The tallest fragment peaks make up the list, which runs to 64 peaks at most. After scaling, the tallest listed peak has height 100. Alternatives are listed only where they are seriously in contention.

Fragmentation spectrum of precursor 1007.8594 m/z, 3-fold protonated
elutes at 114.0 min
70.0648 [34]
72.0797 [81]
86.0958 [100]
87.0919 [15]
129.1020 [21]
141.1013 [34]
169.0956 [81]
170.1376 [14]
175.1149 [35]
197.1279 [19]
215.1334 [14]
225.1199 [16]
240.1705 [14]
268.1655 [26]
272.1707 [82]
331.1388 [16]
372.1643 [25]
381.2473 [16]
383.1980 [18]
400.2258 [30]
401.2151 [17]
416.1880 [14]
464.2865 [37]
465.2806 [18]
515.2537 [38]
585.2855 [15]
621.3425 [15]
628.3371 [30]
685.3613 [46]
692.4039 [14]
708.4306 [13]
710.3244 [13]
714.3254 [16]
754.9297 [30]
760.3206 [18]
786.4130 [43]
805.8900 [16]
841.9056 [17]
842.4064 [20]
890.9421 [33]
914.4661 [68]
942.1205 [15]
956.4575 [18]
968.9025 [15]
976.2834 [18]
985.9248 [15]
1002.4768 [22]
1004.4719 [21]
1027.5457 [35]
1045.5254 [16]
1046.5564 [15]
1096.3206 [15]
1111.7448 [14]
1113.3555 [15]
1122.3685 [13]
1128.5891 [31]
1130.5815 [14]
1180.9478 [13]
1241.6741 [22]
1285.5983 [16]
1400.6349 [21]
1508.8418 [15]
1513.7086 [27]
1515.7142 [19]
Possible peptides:
#1 ELEGGVEELTEVDLPAVLTIQTGINEPR	0.99
Modifications: none; Calculated monoisotopic mass: 3020.5554 Da; Error: +0.3 ppm; Explained intensity: 62%; Bonds covered: 17 of 27; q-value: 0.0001; From protein: Electron transfer flavoprotein beta subunit (etfB, I3R1C0); Location: 163-190; Species: Haloferax mediterranei; Order not shown by the fragments: E1-V6, E8-L9, T10-V12, P15-V17
What each peak is: 86.0958 -> Imm-L/I, 272.1707 -> y2, 169.0956 -> int(PA), 72.0797 -> Imm-V, 914.4661 -> y8, 685.3613 -> y6, 786.4130 -> y7, 515.2537 -> y4, 175.1149 -> y1, 1027.5457 -> y9, 141.1013 -> int(PA-CO), 70.0648 -> Imm-P, 1128.5891 -> y10, 628.3371 -> y5, 754.9297 -> y14++, 1513.7086 -> b14, 268.1655 -> int(PAV), 1241.6741 -> y11, 1400.6349 -> b13, 383.1980 -> y3-H2O, 956.4575 -> b9, 401.2151 -> y3, 225.1199 -> b2-H2O, 714.3254 -> b7, 381.2473 -> int(LPAV), 1285.5983 -> b12, 621.3425 -> y11++, 585.2855 -> b6, 1508.8418 -> y14

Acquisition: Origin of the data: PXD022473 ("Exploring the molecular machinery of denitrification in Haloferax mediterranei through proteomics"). Sample source (organism): Haloferax mediterranei ATCC 33500. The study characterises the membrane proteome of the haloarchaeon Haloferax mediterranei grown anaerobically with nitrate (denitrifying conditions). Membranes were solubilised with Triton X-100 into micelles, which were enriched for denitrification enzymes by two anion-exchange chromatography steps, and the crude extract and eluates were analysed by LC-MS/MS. Experimental condition: strain: R-4 (ATCC 33500); material: membrane fraction (detergent micelles); genotype: wild type; treatment: anaerobic with 50 mM nitrate (denitrifying); time: 6 days anaerobic incubation; medium: 20% salt water with 0.5% yeast extract; extract: Triton X-100 solubilised membrane proteins; method: reversed-phase peptide LC, positive ESI QTOF, Auto MS/MS. Protein cleavage by trypsin. The data were collected using CID fragmentation.